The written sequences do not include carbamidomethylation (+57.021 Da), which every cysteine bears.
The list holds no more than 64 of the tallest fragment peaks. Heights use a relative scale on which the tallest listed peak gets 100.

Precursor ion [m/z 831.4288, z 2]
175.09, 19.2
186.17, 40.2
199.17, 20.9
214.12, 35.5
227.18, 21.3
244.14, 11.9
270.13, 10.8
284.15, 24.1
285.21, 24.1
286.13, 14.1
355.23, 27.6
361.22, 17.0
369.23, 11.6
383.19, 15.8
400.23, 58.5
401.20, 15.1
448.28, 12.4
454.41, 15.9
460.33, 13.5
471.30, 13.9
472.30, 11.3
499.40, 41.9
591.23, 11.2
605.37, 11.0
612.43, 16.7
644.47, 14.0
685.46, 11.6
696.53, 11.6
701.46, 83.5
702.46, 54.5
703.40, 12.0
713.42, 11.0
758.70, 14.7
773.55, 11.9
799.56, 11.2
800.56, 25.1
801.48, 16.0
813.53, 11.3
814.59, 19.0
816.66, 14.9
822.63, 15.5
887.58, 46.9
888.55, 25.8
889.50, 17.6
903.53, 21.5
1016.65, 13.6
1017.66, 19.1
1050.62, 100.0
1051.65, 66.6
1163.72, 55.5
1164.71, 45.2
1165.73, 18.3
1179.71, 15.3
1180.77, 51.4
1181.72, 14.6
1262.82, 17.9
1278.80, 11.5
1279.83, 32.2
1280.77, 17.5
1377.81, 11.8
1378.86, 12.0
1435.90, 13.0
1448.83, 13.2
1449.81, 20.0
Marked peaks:
m/z 175.09: y1
m/z 186.17: a2
m/z 214.12: b2
m/z 285.21: b3
m/z 361.22: y3
m/z 383.19: b4-NH3
m/z 400.23: b4
m/z 401.20: b4 iso1
m/z 471.30: a5
m/z 499.40: b5
m/z 612.43: b6
m/z 701.46: y7
m/z 800.56: y8
m/z 801.48: y8 iso1
m/z 822.63: precursor-H2O++
m/z 887.58: y9
m/z 888.55: y9 iso1
m/z 1050.62: y10
m/z 1051.65: y10 iso1
m/z 1163.72: y11
m/z 1164.71: y11 iso1
m/z 1262.82: y12
m/z 1377.81: y13
m/z 1378.86: y13 iso1
m/z 1448.83: y14
Peptide candidates:
  NVADVIYSVPAGDSVR, probability 99%
Chemical formula: C72H116N20O25 | Theoretical neutral mass: 1660.8420 Da | Explained intensity: 55% | Cleavages seen: 10 of 15 | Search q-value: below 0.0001 | Protein match: Protein phosphatase 2C domain-containing protein (TGME49_202610, S8GEE0) | Position in protein: 759-774 | Neutral mass: 1660.843 Da

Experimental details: The biological source of the sample is Toxoplasma gondii. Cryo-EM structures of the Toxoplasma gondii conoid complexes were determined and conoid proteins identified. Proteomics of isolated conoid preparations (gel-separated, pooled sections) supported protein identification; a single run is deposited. Protease for the digest: trypsin. Instrument of acquisition: Orbitrap Eclipse. The fragment scans are low resolution (about ±0.5 m/z).